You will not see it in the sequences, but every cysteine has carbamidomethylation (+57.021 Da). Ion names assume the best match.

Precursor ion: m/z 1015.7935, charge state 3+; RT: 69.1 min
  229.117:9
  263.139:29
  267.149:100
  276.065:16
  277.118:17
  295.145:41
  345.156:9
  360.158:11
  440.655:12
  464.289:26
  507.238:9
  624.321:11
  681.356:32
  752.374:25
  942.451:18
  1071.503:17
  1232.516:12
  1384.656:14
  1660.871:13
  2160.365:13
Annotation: y4 at 464.29, y5 at 624.32, y7 at 752.37, y8 at 942.45, y9 at 1071.50, y12 at 1384.66, b2 at 295.15, a2 at 267.15, internal DL at 229.12, internal CD at 276.07, internal FE at 277.12
Candidates, best first:
1. FFETCDLDNDKYIALEEW(kyn)AGCFGIK, probability 40%
2. none of these, probability 60%
Precursor neutral mass: 3044.359 Da

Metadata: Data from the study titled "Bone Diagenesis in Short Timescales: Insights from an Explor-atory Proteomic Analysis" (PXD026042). Taxon: Rattus rattus. Digestion was done with trypsin. Instrument used: Q Exactive HF.